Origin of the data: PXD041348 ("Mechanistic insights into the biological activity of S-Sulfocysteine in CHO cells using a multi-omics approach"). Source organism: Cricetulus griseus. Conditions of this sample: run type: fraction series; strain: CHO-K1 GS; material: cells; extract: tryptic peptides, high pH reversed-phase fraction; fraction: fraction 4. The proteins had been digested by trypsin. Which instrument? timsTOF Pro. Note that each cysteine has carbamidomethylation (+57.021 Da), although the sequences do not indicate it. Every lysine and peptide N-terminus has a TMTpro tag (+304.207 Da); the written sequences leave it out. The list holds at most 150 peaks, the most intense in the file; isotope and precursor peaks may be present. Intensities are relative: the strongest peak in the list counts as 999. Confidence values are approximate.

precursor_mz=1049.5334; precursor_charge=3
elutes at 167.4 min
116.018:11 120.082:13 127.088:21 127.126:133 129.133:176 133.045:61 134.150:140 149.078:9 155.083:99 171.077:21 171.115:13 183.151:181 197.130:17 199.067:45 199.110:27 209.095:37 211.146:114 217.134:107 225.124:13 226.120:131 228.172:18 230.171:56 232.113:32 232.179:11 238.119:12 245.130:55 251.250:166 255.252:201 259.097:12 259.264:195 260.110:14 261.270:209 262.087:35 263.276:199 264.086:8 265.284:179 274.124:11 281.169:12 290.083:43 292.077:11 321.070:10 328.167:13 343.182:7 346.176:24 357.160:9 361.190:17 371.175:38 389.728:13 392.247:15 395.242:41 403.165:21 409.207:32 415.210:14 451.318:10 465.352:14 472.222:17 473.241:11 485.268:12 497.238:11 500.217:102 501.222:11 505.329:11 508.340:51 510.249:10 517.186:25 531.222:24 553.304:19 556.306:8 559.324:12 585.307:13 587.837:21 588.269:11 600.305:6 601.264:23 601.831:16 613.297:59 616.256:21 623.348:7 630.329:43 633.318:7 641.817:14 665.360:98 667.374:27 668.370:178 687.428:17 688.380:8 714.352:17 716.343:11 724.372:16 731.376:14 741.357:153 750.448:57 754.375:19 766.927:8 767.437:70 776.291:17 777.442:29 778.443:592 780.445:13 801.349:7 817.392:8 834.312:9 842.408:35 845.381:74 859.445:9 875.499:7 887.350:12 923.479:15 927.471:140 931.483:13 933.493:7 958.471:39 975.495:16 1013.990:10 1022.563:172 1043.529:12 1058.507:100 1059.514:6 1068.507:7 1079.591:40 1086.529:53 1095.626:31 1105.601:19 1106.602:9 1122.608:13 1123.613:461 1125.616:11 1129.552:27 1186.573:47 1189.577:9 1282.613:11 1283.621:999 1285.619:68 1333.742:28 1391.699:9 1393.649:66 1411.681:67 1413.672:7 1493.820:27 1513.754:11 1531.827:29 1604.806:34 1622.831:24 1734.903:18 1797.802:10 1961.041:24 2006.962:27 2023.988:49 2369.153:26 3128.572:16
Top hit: SLCIPFTPLCELQPGAMCVCGK
ID confidence: 0.99
PTMs: only the fixed ones
Intensity explained: 64%
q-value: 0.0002
Identified fragments:
120.082: immonium F
127.088: int(PG-CO)
127.126: reporter
129.133: reporter
134.150: reporter
155.083: int(PG)
183.151: int(IP-CO)
211.146: int(IP)
217.134: int(PF-CO)
226.120: int(QP)
245.130: int(PF)
274.124: int(LC)
292.077: int(MC)
328.167: int(PFT-H2O)
346.176: int(PFT)
357.160: int(PGAM)
371.175: int(CIP)
392.247: b1
403.165: int(LCE)
451.318: y1
472.222: int(TPLC)
500.217: int(PLCE)
501.222: int(PLCE) isotope
505.329: b2
508.340: y2
517.186: int(PGAMC)
531.222: int(CELQ)
613.297: int(PLCEL)
616.256: int(PGAMCV)
665.360: b3
668.370: y3
716.343: int(PFTPLC)
741.357: int(PLCELQ)
750.448: a4
754.375: y11-NH3 2+
767.437: y4
778.443: b4
875.499: b5
927.471: y5
1022.563: b6
1043.529: precursor-H2O 3+
1058.507: y6
1059.514: y6 isotope
1105.601: b7-H2O
1106.602: b7-H2O isotope
1123.613: b7
1129.552: y7
1186.573: y8
1283.621: y9
1333.742: b9
1411.681: y10
1604.806: b11-H2O
1622.831: b11
1961.041: b14
2006.962: y15-NH3
2023.988: y15
2369.153: y18